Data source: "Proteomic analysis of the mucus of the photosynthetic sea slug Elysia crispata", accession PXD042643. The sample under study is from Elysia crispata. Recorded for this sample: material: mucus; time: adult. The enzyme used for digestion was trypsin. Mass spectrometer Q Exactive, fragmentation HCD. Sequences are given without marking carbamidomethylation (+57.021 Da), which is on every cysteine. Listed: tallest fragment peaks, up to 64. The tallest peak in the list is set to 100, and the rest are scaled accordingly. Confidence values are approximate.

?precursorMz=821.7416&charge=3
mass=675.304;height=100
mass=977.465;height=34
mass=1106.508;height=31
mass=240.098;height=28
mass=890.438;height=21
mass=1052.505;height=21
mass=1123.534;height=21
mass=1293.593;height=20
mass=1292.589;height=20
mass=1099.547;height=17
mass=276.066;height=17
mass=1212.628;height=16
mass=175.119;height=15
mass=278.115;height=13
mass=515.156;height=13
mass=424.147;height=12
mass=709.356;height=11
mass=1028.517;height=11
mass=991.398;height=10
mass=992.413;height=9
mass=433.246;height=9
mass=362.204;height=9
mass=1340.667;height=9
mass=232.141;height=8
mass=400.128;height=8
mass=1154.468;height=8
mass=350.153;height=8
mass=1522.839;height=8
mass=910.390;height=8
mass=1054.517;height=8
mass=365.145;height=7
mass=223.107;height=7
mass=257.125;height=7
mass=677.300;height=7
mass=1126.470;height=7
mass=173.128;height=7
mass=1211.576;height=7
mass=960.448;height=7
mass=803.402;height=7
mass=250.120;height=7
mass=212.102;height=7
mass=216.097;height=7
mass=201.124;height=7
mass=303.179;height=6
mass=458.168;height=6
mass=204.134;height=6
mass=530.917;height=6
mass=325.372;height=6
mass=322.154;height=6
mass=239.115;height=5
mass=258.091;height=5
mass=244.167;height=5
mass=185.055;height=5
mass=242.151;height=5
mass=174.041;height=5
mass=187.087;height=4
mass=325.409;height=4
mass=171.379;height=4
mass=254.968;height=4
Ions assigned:
204.134 → y2
362.204 → y4
433.246 → y5
709.356 → y7
1052.505 → y11
1123.534 → y12
201.124 → b2
1028.517 → b9
1099.547 → b10
1212.628 → b11
1340.667 → b12
977.465 → y10-H2O
1106.508 → y12-NH3
173.128 → a2
216.097 → int(GAS)
257.125 → int(QAG)
Hits:
- ISQLDDRAEALQAGASQFEASAGK 90%
Modified residues: none
Monoisotopic mass: 2462.2037 Da
Matched intensity: 32%
Cleavages seen: 10 of 23
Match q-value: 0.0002
Protein's organism: Elysia crispata
Neutral mass: 2462.203 Da